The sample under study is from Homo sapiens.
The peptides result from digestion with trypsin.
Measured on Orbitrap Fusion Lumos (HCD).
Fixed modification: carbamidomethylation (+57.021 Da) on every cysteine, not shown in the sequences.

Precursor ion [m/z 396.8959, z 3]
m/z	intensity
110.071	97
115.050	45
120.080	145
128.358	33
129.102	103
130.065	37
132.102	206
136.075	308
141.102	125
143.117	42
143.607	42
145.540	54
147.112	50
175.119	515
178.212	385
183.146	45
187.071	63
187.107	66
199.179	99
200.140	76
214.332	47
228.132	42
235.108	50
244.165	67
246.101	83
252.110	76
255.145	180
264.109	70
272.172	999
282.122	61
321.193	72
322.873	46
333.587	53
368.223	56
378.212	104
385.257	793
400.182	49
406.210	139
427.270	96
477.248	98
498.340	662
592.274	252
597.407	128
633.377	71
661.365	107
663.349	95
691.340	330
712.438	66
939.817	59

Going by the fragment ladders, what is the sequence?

The precursor m/z of 396.8959 at charge 3+ translates to a neutral mass of 1187.666 Da.

y series, reading in from the C-terminus, initial value water plus a proton (19.018):
y1 175.119: +156.101 = R
y2 272.172: +97.053 = P
y3 385.257: +113.085 = L/I
y4 498.340: +113.083 = L/I
y5 597.407: +99.067 = V
y6 712.438: +115.031 = D
Beyond the last y ion, up to the whole peptide (MH+): 476.24 = an unread stretch

The b-ion series, read from the N-terminus, with a start of 1.007 (one proton):
b(n) 406.210: +405.203 = an unread stretch
b(n) 477.248: +71.038 = A
b(n) 592.274: +115.026 = D
b(n) 691.340: +99.066 = V

Result: <405.203>ADVLLPR, incomplete where a mass is shown. Mass does not tell L from I, so L stands for either.

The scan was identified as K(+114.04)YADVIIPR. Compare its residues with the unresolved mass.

The gap of 405.203 is K(+114.04)Y, calculated 405.201.
Total: 1187.666 Da calculated, 1187.666 Da from the precursor.

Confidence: 99%
Identified fragments:
| m/z | ion |
|---|---|
| 272.172 | y2+ |
| 385.257 | y3+ |
| 498.340 | y4+ |
| 175.119 | y1+ |
| 691.340 | b5+ |
| 136.075 | Imm-Y |
| 592.274 | b4+ |
| 255.145 | y2-NH3+ |
| 406.210 | b2+ |
| 597.407 | y5+ |
| 378.212 | a2+ |
| 477.248 | b3+ |
| 663.349 | a5+ |
| 712.438 | y6+ |
| 187.071 | internal-AD |
| 368.223 | y3-NH3+ |
| 235.108 | internal-YA |